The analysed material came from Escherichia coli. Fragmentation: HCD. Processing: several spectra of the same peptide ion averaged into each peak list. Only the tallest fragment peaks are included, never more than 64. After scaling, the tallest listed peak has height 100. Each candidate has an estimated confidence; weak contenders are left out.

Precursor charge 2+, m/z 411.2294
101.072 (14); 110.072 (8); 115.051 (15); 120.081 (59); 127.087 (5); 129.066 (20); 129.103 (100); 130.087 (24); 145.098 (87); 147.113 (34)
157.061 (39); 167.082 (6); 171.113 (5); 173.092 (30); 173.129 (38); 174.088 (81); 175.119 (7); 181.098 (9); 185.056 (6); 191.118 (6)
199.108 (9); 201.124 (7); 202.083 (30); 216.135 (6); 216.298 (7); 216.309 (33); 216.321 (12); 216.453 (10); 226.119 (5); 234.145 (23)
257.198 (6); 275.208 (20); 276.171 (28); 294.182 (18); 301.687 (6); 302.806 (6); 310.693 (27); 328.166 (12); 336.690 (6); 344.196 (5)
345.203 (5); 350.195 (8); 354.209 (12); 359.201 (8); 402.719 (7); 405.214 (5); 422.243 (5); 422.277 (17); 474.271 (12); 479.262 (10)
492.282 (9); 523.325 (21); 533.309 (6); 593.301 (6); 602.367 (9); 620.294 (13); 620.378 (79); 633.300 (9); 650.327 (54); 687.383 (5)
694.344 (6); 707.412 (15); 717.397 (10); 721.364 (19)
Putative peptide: NSPTFKK
Certainty: 0.99
Modified residues: none; Chemical formula: C37H60N10O11; Intensity explained: 47%; Bond coverage: 6 of 6
Annotated peaks: 147.113 is y1, 275.208 is y2, 422.277 is y3, 523.325 is y4, 620.378 is y5, 310.693 is y5++, 707.412 is y6, 354.209 is y6++, 202.083 is b2, 129.103 is y1-H2O, 130.087 is y1-NH3, 257.198 is y2-H2O, 602.367 is y5-H2O, 301.687 is y5-H2O++, 345.203 is y6-H2O++, 185.056 is b2-NH3, 174.088 is a2, 402.719 is prec-NH3++, 474.271 is internal PTFK, 120.081 is imm(F)